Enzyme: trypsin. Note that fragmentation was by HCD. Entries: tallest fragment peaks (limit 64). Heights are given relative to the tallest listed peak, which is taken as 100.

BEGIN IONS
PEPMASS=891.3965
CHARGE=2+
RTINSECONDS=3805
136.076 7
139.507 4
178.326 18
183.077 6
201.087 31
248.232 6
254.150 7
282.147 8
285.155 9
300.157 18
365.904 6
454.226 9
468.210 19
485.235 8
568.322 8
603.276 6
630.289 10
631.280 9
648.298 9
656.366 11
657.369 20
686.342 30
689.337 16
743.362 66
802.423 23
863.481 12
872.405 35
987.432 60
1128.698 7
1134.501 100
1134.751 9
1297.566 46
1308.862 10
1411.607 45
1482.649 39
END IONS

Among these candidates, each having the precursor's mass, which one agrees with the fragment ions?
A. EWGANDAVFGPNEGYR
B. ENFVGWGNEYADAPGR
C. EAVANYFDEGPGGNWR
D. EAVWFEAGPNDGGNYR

C

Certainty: 99%
Peaks accounted for:
mz,ion
136.076,Y immonium
183.077,b2-H2O
201.087,b2
282.147,b3-H2O
285.155,internal VAN
300.157,b3
468.210,b5-NH3
485.235,b5
630.289,b6-H2O
631.280,b6-NH3
648.298,b6
686.342,y6
743.362,y7
872.405,y8
987.432,y9
1134.501,y10
1297.566,y11
1411.607,y12
1482.649,y13